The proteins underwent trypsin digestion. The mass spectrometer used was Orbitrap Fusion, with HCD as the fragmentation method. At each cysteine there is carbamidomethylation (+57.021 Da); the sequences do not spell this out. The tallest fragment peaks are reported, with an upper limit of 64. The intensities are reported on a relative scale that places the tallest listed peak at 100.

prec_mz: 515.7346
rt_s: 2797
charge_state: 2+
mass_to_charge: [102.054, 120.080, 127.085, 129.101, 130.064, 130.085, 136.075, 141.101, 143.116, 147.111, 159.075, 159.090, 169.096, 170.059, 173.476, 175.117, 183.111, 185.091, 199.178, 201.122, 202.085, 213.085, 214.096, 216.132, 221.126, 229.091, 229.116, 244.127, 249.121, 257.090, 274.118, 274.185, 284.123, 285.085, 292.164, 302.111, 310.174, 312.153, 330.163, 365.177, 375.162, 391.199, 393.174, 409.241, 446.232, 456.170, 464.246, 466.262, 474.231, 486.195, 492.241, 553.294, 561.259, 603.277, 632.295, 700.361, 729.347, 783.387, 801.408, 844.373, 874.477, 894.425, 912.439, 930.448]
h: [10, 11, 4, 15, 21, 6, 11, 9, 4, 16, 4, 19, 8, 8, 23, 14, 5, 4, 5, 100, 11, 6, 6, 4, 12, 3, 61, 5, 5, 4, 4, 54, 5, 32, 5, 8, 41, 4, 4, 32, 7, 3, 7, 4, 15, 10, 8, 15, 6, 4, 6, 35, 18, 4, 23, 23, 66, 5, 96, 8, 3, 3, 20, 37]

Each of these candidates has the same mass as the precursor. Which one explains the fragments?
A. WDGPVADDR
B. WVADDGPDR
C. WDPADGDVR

C

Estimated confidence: 99%
Marked peaks:
| m/z | ion |
|---|---|
| 175.117 | y1 |
| 274.185 | y2 |
| 446.232 | y4 |
| 561.259 | y5 |
| 632.295 | y6 |
| 729.347 | y7 |
| 365.177 | y7^2 |
| 844.373 | y8 |
| 302.111 | b2 |
| 274.118 | a2 |
| 284.123 | int(DPA) |
| 456.170 | int(PADGD) |
| 159.090 | immonium W |
Probable second peptide in the scan: VETFSGVYK, charge 2, m/z 515.27; its peaks: y1 147.111, b2 229.116, y2 310.174, b3 330.163, y3 409.241, y4 466.262, y5 553.294, y6 700.361, y7 801.408, y8 930.448